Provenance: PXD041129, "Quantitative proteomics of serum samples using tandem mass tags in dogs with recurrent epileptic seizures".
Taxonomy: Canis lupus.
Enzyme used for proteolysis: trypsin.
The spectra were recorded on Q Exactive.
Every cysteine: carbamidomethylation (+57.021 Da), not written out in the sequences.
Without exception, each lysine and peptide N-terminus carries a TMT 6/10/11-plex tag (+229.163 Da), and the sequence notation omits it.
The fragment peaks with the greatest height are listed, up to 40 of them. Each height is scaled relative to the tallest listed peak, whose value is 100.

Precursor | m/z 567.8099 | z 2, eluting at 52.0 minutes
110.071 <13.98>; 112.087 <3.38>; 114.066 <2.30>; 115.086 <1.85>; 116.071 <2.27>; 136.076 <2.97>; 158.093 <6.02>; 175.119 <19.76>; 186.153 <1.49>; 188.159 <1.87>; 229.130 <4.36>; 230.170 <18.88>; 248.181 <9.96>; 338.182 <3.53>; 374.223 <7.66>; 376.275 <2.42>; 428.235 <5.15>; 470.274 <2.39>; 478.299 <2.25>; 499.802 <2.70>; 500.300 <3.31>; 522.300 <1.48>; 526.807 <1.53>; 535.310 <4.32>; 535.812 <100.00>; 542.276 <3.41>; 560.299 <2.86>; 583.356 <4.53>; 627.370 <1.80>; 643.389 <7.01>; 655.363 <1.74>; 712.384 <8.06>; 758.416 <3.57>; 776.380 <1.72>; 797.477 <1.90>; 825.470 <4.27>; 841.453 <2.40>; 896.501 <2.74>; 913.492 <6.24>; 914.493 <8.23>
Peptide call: M[Oxidation]DNLGLAR (90%)
Mods: oxidation on M1 | Precursor error: -1.2 ppm | Explained intensity: 66% | Taxon: Canis lupus | Measured neutral mass: 1133.605 Da | Order not fixed by the main ion series: N3-G5, L6-A7
Annotated peaks: y1 = 175.119, y6 = 643.389, y7 = 758.416, b5 = 776.380, y1-NH3 = 158.093, y2-NH3 = 229.130, b2-CH4SO = 428.235, b3-CH4SO = 542.276, b4-CH4SO = 655.363, b5-CH4SO = 712.384, b6-CH4SO = 825.470, b7-CH4SO = 896.501, prec-CH4SO^2 = 535.812, immonium R-NH3 = 112.087, cleaved tag = 230.170